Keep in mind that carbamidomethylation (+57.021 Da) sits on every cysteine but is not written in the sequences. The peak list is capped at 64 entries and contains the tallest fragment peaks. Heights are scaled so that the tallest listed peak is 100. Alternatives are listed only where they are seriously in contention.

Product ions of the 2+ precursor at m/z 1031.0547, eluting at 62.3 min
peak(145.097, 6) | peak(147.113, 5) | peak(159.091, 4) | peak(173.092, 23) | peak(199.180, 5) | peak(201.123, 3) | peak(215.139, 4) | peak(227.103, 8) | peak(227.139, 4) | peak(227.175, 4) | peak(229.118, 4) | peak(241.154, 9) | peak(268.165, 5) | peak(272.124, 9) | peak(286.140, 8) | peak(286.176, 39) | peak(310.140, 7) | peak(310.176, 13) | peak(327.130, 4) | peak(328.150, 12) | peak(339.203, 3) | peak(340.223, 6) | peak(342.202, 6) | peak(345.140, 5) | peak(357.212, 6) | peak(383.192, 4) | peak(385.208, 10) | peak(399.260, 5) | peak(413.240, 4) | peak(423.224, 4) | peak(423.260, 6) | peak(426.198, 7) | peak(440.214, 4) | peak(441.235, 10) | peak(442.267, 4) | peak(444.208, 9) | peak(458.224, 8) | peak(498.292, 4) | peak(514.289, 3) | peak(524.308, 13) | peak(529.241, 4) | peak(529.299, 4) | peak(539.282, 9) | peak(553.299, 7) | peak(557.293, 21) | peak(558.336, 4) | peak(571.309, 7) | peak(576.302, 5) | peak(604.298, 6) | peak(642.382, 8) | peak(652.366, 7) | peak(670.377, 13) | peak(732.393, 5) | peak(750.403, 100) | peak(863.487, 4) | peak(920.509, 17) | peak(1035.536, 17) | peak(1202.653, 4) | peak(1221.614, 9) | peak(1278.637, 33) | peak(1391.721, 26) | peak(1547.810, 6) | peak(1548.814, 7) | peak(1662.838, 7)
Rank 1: TAIIDGVIGWDGIPETLYK (firm)
Modifications: none
Theoretical neutral mass: 2060.0830 Da
Protein match: Beta-lactamase domain protein (Cthe_1485, A3DFI5)
Taxon: Acetivibrio thermocellus
Precursor neutral mass: 2060.095 Da
Fragment matches: 145.10 (a2), 147.11 (y1), 159.09 (Imm-W), 173.09 (b2), 199.18 (internal-II-CO), 201.12 (internal-ID-CO), 215.14 (internal-TL), 227.10 (internal-PE), 227.18 (internal-II), 229.12 (internal-ID), 268.17 (b3-H2O), 272.12 (internal-DGV), 286.14 (internal-IDG), 286.18 (b3), 310.14 (internal-PET-H2O), 310.18 (y2), 328.15 (internal-PET), 342.20 (internal-IID), 383.19 (internal-DGIP), 385.21 (internal-IDGV), 399.26 (b4), 413.24 (internal-AIID), 423.26 (y3), 441.24 (internal-IPET), 514.29 (b5), 524.31 (y4), 553.30 (b6-H2O), 571.31 (b6), 604.30 (internal-PETLY), 642.38 (a7), 652.37 (b7-H2O), 670.38 (b7), 732.39 (y6-H2O), 750.40 (y6), 863.49 (y7), 920.51 (y8), 1035.54 (y9), 1221.61 (y10), 1278.64 (y11), 1391.72 (y12), 1547.81 (y14), 1548.81 (y14 13C), 1662.84 (y15)

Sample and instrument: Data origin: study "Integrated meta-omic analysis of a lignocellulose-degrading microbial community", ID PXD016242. The sample: organism: SEM1b microbial consortium (Ruminiclostridium thermocellum, Coprothermobacter proteolyticus, Methanothermobacter thermautotrophicus and others); material: cells from culture; medium: spruce cellulose medium; time: 23 h. Enzyme: trypsin. These are HCD spectra acquired on Q Exactive.